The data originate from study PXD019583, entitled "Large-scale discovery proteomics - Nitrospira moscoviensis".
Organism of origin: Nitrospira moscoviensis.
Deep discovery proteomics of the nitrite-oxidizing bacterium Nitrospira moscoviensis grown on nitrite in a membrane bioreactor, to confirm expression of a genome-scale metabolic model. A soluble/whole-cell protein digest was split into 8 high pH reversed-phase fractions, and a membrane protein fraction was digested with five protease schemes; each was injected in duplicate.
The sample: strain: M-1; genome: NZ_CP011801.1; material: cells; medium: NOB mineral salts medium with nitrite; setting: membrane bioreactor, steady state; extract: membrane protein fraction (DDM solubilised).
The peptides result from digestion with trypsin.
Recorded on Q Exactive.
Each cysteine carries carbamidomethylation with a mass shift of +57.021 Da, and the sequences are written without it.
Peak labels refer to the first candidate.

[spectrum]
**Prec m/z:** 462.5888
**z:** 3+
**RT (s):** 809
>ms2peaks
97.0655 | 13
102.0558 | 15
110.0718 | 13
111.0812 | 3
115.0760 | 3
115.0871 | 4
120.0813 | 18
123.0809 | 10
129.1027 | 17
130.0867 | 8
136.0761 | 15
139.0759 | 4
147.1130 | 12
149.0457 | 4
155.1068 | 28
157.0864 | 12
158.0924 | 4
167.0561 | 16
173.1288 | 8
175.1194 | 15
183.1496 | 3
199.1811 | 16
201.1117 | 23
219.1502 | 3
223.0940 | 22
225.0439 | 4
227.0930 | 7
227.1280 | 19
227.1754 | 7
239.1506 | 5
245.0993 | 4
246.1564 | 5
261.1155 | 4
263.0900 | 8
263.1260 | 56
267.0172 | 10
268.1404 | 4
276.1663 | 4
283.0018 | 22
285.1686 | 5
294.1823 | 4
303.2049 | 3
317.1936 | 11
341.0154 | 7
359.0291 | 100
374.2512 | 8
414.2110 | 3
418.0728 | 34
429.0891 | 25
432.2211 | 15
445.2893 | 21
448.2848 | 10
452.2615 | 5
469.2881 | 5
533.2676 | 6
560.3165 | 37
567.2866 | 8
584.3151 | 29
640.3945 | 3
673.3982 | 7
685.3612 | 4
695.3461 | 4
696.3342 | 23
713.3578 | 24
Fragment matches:
102.0558 → immonium E
129.1027 → y1-H2O
130.0867 → y1-NH3
147.1130 → y1
268.1404 → b2-NH3
285.1686 → b2
374.2512 → y3
414.2110 → internal DAAR
445.2893 → y4
452.2615 → b4-NH3
469.2881 → b4
533.2676 → b10-H2O++
560.3165 → y5
567.2866 → b5-NH3
584.3151 → b5
673.3982 → y6
685.3612 → a6
695.3461 → b6-H2O
696.3342 → b6-NH3
713.3578 → b6
Proposed peptide: QRLADELDAARK, probability 0.99
Modifications: none; Chemical formula: C57H100N20O20; Calculated mass: 1384.7423 Da; Matched intensity: 29%; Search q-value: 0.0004; Organism: Nitrospira moscoviensis; Neutral mass: 1384.745 Da